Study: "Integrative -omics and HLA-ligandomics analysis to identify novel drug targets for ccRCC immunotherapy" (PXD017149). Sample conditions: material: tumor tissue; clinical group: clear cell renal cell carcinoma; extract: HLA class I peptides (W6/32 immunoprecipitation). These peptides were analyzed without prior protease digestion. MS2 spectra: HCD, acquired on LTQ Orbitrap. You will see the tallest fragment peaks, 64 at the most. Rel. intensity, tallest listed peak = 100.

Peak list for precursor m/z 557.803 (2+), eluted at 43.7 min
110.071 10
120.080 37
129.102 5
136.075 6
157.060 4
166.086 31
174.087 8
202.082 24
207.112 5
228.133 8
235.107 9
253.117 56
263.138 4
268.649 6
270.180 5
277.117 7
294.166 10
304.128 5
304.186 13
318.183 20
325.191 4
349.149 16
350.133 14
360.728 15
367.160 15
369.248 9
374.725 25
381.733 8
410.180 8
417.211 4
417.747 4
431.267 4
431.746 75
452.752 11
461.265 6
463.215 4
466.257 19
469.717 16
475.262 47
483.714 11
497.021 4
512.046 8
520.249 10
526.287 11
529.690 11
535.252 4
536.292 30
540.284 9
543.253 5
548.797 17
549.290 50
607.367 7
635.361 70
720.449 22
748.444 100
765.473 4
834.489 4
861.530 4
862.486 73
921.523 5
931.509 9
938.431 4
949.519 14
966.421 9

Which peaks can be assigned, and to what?
m/z 166.086: y1
m/z 253.117: y2
m/z 367.160: y3
m/z 294.166: b2
m/z 536.292: b4
m/z 268.649: b4++
m/z 635.361: b5
m/z 318.183: b5++
m/z 748.444: b6
m/z 374.725: b6++
m/z 862.486: b7
m/z 431.746: b7++
m/z 949.519: b8
m/z 475.262: b8++
m/z 235.107: y2-H2O
m/z 349.149: y3-H2O
m/z 350.133: y3-NH3
m/z 463.215: y4-NH3
m/z 931.509: b8-H2O
m/z 466.257: b8-H2O++
m/z 607.367: a5
m/z 720.449: a6
m/z 834.489: a7
m/z 921.523: a8
m/z 548.797: p-H2O++
m/z 549.290: p-NH3++
m/z 174.087: int(NS-CO)
m/z 202.082: int(NS)
m/z 228.133: int(IN)
m/z 110.071: imm H
m/z 120.080: imm F

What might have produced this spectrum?
HRLEVINSF, 0.99